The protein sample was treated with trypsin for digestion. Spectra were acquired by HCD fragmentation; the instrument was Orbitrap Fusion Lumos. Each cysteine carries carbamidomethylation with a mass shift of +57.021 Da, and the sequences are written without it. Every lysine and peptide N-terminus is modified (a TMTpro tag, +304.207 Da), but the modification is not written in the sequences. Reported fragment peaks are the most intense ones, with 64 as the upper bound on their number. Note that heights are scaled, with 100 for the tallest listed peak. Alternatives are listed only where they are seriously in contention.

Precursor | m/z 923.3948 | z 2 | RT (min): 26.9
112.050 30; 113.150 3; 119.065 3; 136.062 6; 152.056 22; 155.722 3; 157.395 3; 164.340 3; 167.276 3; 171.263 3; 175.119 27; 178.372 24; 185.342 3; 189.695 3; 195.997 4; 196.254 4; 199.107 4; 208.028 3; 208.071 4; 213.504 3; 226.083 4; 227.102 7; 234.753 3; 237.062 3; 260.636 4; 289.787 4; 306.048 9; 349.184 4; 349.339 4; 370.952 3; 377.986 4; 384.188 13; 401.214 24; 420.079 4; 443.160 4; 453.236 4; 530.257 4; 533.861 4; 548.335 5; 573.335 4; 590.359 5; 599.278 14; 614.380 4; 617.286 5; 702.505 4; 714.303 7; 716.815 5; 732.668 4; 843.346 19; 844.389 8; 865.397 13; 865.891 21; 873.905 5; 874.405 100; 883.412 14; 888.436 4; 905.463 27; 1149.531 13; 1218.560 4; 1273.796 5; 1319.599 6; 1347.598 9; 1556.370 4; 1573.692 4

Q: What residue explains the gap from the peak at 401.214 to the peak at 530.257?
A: That is a gap of 129.043, so it matches glutamate (E) (residue mass 129.043).

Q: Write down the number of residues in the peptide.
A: Residue count: 12.

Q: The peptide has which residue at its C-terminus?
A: Arginine, R.

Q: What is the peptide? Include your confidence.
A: EREADEDS(ph)EPER [0.99]

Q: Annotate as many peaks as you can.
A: 175.119 (y1) | 199.107 (internal-EP-CO) | 227.102 (internal-EP) | 384.188 (y3-NH3) | 401.214 (y3) | 530.257 (y4) | 573.335 (b2-NH3) | 590.359 (b2) | 599.278 (y5-H3PO4) | 714.303 (y6-H3PO4) | 843.346 (y7-H3PO4) | 874.405 (precursor-H3PO4++) | 888.436 (b5-NH3) | 905.463 (b5) | 1149.531 (b7) | 1218.560 (b8-H3PO4) | 1347.598 (b9-H3PO4) | 1573.692 (b11-H3PO4)

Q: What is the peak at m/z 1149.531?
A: It is b7 at m/z 1149.531: the first 7 residues (EREADED), charge 1+.

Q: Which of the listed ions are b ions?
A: b2, b5 and b7.